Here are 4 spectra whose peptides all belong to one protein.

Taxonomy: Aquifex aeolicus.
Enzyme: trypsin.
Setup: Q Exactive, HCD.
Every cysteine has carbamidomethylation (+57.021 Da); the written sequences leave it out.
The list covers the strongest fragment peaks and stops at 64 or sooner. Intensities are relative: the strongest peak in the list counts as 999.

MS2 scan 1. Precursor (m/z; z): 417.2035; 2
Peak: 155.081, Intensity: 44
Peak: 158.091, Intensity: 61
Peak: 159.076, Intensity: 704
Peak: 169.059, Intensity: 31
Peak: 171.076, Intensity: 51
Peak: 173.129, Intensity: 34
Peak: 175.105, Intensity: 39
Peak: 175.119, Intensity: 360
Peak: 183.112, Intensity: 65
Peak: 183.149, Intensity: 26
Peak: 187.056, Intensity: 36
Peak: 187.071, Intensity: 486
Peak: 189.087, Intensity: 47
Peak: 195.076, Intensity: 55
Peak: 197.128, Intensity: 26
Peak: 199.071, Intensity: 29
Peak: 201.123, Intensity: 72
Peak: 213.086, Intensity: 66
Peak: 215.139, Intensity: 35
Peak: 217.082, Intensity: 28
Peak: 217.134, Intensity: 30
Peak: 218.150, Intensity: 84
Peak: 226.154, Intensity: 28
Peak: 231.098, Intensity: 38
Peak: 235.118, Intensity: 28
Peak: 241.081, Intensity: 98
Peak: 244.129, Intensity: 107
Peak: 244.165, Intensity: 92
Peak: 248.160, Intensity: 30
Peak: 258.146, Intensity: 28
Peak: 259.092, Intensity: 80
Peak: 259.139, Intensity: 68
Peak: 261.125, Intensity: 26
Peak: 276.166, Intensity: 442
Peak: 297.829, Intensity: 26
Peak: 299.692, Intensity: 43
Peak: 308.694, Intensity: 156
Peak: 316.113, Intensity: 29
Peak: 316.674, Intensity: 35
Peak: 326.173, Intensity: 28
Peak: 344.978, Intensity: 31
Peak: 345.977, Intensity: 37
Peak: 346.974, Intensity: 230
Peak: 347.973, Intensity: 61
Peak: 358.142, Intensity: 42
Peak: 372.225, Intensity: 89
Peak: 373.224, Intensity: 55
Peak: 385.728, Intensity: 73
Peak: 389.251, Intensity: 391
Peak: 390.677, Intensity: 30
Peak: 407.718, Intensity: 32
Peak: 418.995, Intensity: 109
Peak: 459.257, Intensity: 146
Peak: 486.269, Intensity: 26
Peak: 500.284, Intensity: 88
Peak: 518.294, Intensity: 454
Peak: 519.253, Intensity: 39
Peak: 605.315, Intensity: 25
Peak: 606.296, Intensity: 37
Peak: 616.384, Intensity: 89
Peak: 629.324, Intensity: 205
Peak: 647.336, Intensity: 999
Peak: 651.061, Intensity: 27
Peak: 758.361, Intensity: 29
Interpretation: GEEEITR
Match probability: 0.99
Next best: none found
Peak annotations:
Peak: 155.081, Intensity: 44 ?
Peak: 158.091, Intensity: 61 y1-NH3
Peak: 159.076, Intensity: 704 a2
Peak: 169.059, Intensity: 31 b2-H2O
Peak: 171.076, Intensity: 51 ?
Peak: 173.129, Intensity: 34 ?
Peak: 175.105, Intensity: 39 ?
Peak: 175.119, Intensity: 360 y1
Peak: 183.112, Intensity: 65 ?
Peak: 183.149, Intensity: 26 ?
Peak: 187.056, Intensity: 36 ?
Peak: 187.071, Intensity: 486 b2
Peak: 189.087, Intensity: 47 ?
Peak: 195.076, Intensity: 55 ?
Peak: 197.128, Intensity: 26 int. IT-H2O
Peak: 199.071, Intensity: 29 ?
Peak: 201.123, Intensity: 72 ?
Peak: 213.086, Intensity: 66 ?
Peak: 215.139, Intensity: 35 int. IT
Peak: 217.082, Intensity: 28 ?
Peak: 217.134, Intensity: 30 ?
Peak: 218.150, Intensity: 84 ?
Peak: 226.154, Intensity: 28 ?
Peak: 231.098, Intensity: 38 int. EE-CO
Peak: 235.118, Intensity: 28 ?
Peak: 241.081, Intensity: 98 int. EE-H2O
Peak: 244.129, Intensity: 107 ?
Peak: 244.165, Intensity: 92 ?
Peak: 248.160, Intensity: 30 ?
Peak: 258.146, Intensity: 28 ?
Peak: 259.092, Intensity: 80 int. EE
Peak: 259.139, Intensity: 68 y2-NH3
Peak: 261.125, Intensity: 26 ?
Peak: 276.166, Intensity: 442 y2
Peak: 297.829, Intensity: 26 ?
Peak: 299.692, Intensity: 43 ?
Peak: 308.694, Intensity: 156 ?
Peak: 316.113, Intensity: 29 b3
Peak: 316.674, Intensity: 35 ?
Peak: 326.173, Intensity: 28 ?
Peak: 344.978, Intensity: 31 ?
Peak: 345.977, Intensity: 37 ?
Peak: 346.974, Intensity: 230 ?
Peak: 347.973, Intensity: 61 ?
Peak: 358.142, Intensity: 42 ?
Peak: 372.225, Intensity: 89 y3-NH3
Peak: 373.224, Intensity: 55 ?
Peak: 385.728, Intensity: 73 ?
Peak: 389.251, Intensity: 391 y3
Peak: 390.677, Intensity: 30 ?
Peak: 407.718, Intensity: 32 ?
Peak: 418.995, Intensity: 109 ?
Peak: 459.257, Intensity: 146 ?
Peak: 486.269, Intensity: 26 ?
Peak: 500.284, Intensity: 88 y4-H2O
Peak: 518.294, Intensity: 454 y4
Peak: 519.253, Intensity: 39 ?
Peak: 605.315, Intensity: 25 ?
Peak: 606.296, Intensity: 37 ?
Peak: 616.384, Intensity: 89 ?
Peak: 629.324, Intensity: 205 y5-H2O
Peak: 647.336, Intensity: 999 y5
Peak: 651.061, Intensity: 27 ?
Peak: 758.361, Intensity: 29 y6-H2O

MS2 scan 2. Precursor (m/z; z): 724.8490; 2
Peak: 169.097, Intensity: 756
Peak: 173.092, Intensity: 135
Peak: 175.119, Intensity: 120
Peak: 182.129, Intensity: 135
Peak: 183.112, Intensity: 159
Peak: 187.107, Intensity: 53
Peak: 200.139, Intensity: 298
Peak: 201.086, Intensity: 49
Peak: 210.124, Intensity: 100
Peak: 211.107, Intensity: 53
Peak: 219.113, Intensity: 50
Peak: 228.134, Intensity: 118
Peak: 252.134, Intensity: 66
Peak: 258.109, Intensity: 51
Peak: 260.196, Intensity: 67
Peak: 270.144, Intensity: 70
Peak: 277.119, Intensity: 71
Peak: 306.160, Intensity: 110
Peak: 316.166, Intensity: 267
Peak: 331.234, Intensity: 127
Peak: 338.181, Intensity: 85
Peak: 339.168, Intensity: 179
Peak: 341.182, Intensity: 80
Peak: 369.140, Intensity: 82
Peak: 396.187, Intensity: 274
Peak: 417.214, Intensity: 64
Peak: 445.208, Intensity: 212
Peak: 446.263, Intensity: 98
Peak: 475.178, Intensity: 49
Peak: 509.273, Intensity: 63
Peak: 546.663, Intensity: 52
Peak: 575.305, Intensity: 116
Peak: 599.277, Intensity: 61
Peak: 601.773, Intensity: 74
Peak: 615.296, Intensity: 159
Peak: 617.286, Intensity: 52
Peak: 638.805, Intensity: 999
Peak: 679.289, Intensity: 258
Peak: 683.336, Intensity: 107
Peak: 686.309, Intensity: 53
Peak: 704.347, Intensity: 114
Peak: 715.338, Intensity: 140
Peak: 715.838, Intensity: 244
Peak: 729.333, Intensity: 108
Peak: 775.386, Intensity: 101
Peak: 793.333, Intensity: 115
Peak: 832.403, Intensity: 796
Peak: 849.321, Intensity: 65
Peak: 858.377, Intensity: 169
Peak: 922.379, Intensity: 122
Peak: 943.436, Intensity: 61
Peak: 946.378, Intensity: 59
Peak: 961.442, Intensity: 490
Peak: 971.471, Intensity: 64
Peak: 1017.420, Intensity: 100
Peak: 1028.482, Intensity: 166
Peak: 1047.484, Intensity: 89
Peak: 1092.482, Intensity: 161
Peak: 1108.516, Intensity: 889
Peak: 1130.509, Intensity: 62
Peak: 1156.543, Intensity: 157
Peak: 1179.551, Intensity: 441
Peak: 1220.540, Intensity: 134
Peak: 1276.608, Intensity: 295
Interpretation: ATPAFEGAEEDAIK
Match probability: 0.99
Next best: none found
Peak annotations:
Peak: 169.097, Intensity: 756 int. PA
Peak: 173.092, Intensity: 135 b2
Peak: 175.119, Intensity: 120 ?
Peak: 182.129, Intensity: 135 ?
Peak: 183.112, Intensity: 159 ?
Peak: 187.107, Intensity: 53 ?
Peak: 200.139, Intensity: 298 ?
Peak: 201.086, Intensity: 49 int. AE
Peak: 210.124, Intensity: 100 ?
Peak: 211.107, Intensity: 53 ?
Peak: 219.113, Intensity: 50 int. AF
Peak: 228.134, Intensity: 118 ?
Peak: 252.134, Intensity: 66 b3-H2O
Peak: 258.109, Intensity: 51 int. EGA
Peak: 260.196, Intensity: 67 y2
Peak: 270.144, Intensity: 70 b3
Peak: 277.119, Intensity: 71 int. FE
Peak: 306.160, Intensity: 110 ?
Peak: 316.166, Intensity: 267 int. PAF
Peak: 331.234, Intensity: 127 y3
Peak: 338.181, Intensity: 85 ?
Peak: 339.168, Intensity: 179 ?
Peak: 341.182, Intensity: 80 b4
Peak: 369.140, Intensity: 82 ?
Peak: 396.187, Intensity: 274 ?
Peak: 417.214, Intensity: 64 int. TPAF
Peak: 445.208, Intensity: 212 int. PAFE
Peak: 446.263, Intensity: 98 y4
Peak: 475.178, Intensity: 49 ?
Peak: 509.273, Intensity: 63 ?
Peak: 546.663, Intensity: 52 ?
Peak: 575.305, Intensity: 116 y5
Peak: 599.277, Intensity: 61 b6-H2O
Peak: 601.773, Intensity: 74 ?
Peak: 615.296, Intensity: 159 ?
Peak: 617.286, Intensity: 52 b6
Peak: 638.805, Intensity: 999 y12++
Peak: 679.289, Intensity: 258 ?
Peak: 683.336, Intensity: 107 ?
Peak: 686.309, Intensity: 53 ?
Peak: 704.347, Intensity: 114 y6
Peak: 715.338, Intensity: 140 ?
Peak: 715.838, Intensity: 244 precursor-H2O++
Peak: 729.333, Intensity: 108 ?
Peak: 775.386, Intensity: 101 y7
Peak: 793.333, Intensity: 115 ?
Peak: 832.403, Intensity: 796 y8
Peak: 849.321, Intensity: 65 ?
Peak: 858.377, Intensity: 169 ?
Peak: 922.379, Intensity: 122 ?
Peak: 943.436, Intensity: 61 y9-H2O
Peak: 946.378, Intensity: 59 ?
Peak: 961.442, Intensity: 490 y9
Peak: 971.471, Intensity: 64 ?
Peak: 1017.420, Intensity: 100 ?
Peak: 1028.482, Intensity: 166 ?
Peak: 1047.484, Intensity: 89 ?
Peak: 1092.482, Intensity: 161 ?
Peak: 1108.516, Intensity: 889 y10
Peak: 1130.509, Intensity: 62 ?
Peak: 1156.543, Intensity: 157 ?
Peak: 1179.551, Intensity: 441 y11
Peak: 1220.540, Intensity: 134 ?
Peak: 1276.608, Intensity: 295 y12

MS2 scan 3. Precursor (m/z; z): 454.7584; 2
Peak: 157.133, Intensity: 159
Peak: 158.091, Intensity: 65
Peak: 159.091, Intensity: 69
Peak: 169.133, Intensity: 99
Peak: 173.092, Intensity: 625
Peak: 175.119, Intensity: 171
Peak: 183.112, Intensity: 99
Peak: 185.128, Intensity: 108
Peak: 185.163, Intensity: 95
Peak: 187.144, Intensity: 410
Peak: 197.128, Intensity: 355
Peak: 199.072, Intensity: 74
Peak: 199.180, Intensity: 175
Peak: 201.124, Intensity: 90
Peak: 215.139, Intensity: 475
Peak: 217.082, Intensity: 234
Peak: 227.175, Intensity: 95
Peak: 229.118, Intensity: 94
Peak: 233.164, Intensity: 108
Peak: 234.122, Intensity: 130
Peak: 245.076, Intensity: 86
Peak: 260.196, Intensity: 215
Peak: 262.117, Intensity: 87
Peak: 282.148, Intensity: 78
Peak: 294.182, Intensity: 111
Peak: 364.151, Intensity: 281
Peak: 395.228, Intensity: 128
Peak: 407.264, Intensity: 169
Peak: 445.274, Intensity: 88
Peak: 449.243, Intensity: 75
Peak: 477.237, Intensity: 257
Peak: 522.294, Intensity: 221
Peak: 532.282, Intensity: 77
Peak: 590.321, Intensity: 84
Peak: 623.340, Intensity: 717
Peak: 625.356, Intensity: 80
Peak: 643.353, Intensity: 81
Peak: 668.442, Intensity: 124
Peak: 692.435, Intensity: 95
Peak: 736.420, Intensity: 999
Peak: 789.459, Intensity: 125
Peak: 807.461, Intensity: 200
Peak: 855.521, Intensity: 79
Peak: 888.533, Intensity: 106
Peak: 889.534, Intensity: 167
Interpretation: TAITDFLK
Match probability: 0.99
Next best: none found
Peak annotations:
Peak: 157.133, Intensity: 159 int. AI-CO
Peak: 158.091, Intensity: 65 ?
Peak: 159.091, Intensity: 69 ?
Peak: 169.133, Intensity: 99 ?
Peak: 173.092, Intensity: 625 b2
Peak: 175.119, Intensity: 171 ?
Peak: 183.112, Intensity: 99 ?
Peak: 185.128, Intensity: 108 int. AI
Peak: 185.163, Intensity: 95 ?
Peak: 187.144, Intensity: 410 int. IT-CO
Peak: 197.128, Intensity: 355 int. IT-H2O
Peak: 199.072, Intensity: 74 int. TD-H2O
Peak: 199.180, Intensity: 175 ?
Peak: 201.124, Intensity: 90 ?
Peak: 215.139, Intensity: 475 int. IT
Peak: 217.082, Intensity: 234 int. TD
Peak: 227.175, Intensity: 95 ?
Peak: 229.118, Intensity: 94 ?
Peak: 233.164, Intensity: 108 ?
Peak: 234.122, Intensity: 130 ?
Peak: 245.076, Intensity: 86 ?
Peak: 260.196, Intensity: 215 y2
Peak: 262.117, Intensity: 87 ?
Peak: 282.148, Intensity: 78 ?
Peak: 294.182, Intensity: 111 ?
Peak: 364.151, Intensity: 281 int. TDF
Peak: 395.228, Intensity: 128 y7-H2O++
Peak: 407.264, Intensity: 169 y3
Peak: 445.274, Intensity: 88 ?
Peak: 449.243, Intensity: 75 ?
Peak: 477.237, Intensity: 257 int. ITDF
Peak: 522.294, Intensity: 221 y4
Peak: 532.282, Intensity: 77 ?
Peak: 590.321, Intensity: 84 ?
Peak: 623.340, Intensity: 717 y5
Peak: 625.356, Intensity: 80 ?
Peak: 643.353, Intensity: 81 ?
Peak: 668.442, Intensity: 124 ?
Peak: 692.435, Intensity: 95 ?
Peak: 736.420, Intensity: 999 y6
Peak: 789.459, Intensity: 125 ?
Peak: 807.461, Intensity: 200 y7
Peak: 855.521, Intensity: 79 ?
Peak: 888.533, Intensity: 106 ?
Peak: 889.534, Intensity: 167 ?

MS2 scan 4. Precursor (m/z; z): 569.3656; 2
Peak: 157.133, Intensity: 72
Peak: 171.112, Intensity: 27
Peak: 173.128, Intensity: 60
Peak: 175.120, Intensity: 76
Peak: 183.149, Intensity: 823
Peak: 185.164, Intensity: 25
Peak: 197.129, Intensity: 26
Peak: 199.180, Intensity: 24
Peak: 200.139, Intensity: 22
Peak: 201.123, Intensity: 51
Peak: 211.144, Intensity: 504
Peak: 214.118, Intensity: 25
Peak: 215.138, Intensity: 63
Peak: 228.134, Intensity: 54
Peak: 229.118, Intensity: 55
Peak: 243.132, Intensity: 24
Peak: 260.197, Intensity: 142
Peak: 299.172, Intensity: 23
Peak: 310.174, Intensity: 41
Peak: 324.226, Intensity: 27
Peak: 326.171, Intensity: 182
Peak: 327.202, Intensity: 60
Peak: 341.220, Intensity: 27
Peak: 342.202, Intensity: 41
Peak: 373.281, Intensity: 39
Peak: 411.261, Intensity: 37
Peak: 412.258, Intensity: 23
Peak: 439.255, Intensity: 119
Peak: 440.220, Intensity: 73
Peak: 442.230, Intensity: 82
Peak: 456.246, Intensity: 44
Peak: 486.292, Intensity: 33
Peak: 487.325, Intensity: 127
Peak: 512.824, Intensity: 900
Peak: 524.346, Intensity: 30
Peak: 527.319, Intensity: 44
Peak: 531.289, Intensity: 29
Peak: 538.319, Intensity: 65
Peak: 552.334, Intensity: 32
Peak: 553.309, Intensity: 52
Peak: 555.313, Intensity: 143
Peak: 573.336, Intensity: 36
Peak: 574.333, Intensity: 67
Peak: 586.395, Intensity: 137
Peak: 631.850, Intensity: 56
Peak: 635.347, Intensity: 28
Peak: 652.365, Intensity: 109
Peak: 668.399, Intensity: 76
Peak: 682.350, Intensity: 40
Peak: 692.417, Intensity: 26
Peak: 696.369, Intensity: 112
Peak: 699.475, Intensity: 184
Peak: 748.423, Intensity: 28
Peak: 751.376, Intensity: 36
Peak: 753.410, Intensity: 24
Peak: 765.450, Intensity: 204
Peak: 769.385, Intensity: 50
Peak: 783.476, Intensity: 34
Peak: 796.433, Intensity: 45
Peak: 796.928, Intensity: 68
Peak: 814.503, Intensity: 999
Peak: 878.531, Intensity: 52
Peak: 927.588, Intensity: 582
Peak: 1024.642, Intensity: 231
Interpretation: LPIDLVNILK
Match probability: 0.99
Next best: none found
Peak annotations:
Peak: 157.133, Intensity: 72 ?
Peak: 171.112, Intensity: 27 ?
Peak: 173.128, Intensity: 60 ?
Peak: 175.120, Intensity: 76 ?
Peak: 183.149, Intensity: 823 a2
Peak: 185.164, Intensity: 25 ?
Peak: 197.129, Intensity: 26 ?
Peak: 199.180, Intensity: 24 ?
Peak: 200.139, Intensity: 22 int. NI-CO
Peak: 201.123, Intensity: 51 int. ID-CO
Peak: 211.144, Intensity: 504 b2
Peak: 214.118, Intensity: 25 int. VN
Peak: 215.138, Intensity: 63 ?
Peak: 228.134, Intensity: 54 int. NI
Peak: 229.118, Intensity: 55 int. ID
Peak: 243.132, Intensity: 24 ?
Peak: 260.197, Intensity: 142 y2
Peak: 299.172, Intensity: 23 ?
Peak: 310.174, Intensity: 41 ?
Peak: 324.226, Intensity: 27 b3
Peak: 326.171, Intensity: 182 int. PID
Peak: 327.202, Intensity: 60 int. LVN
Peak: 341.220, Intensity: 27 int. NIL
Peak: 342.202, Intensity: 41 int. IDL
Peak: 373.281, Intensity: 39 y3
Peak: 411.261, Intensity: 37 a4
Peak: 412.258, Intensity: 23 ?
Peak: 439.255, Intensity: 119 b4
Peak: 440.220, Intensity: 73 ?
Peak: 442.230, Intensity: 82 int. DLVN
Peak: 456.246, Intensity: 44 ?
Peak: 486.292, Intensity: 33 ?
Peak: 487.325, Intensity: 127 y4
Peak: 512.824, Intensity: 900 y9++
Peak: 524.346, Intensity: 30 a5
Peak: 527.319, Intensity: 44 ?
Peak: 531.289, Intensity: 29 ?
Peak: 538.319, Intensity: 65 ?
Peak: 552.334, Intensity: 32 b5
Peak: 553.309, Intensity: 52 ?
Peak: 555.313, Intensity: 143 ?
Peak: 573.336, Intensity: 36 ?
Peak: 574.333, Intensity: 67 ?
Peak: 586.395, Intensity: 137 y5
Peak: 631.850, Intensity: 56 ?
Peak: 635.347, Intensity: 28 ?
Peak: 652.365, Intensity: 109 int. PIDLVN
Peak: 668.399, Intensity: 76 ?
Peak: 682.350, Intensity: 40 ?
Peak: 692.417, Intensity: 26 ?
Peak: 696.369, Intensity: 112 ?
Peak: 699.475, Intensity: 184 y6
Peak: 748.423, Intensity: 28 b7-NH3
Peak: 751.376, Intensity: 36 ?
Peak: 753.410, Intensity: 24 ?
Peak: 765.450, Intensity: 204 b7
Peak: 769.385, Intensity: 50 ?
Peak: 783.476, Intensity: 34 ?
Peak: 796.433, Intensity: 45 ?
Peak: 796.928, Intensity: 68 ?
Peak: 814.503, Intensity: 999 y7
Peak: 878.531, Intensity: 52 b8
Peak: 927.588, Intensity: 582 y8
Peak: 1024.642, Intensity: 231 y9

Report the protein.
DNA-directed RNA polymerase subunit beta (rpoB, O67762).

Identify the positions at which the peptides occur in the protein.
LPIDLVNILK (501-510), TAITDFLK (582-589), GEEEITR (930-936), ATPAFEGAEEDAIK (1293-1306).

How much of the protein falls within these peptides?
Coverage 3% (39/1468 residues).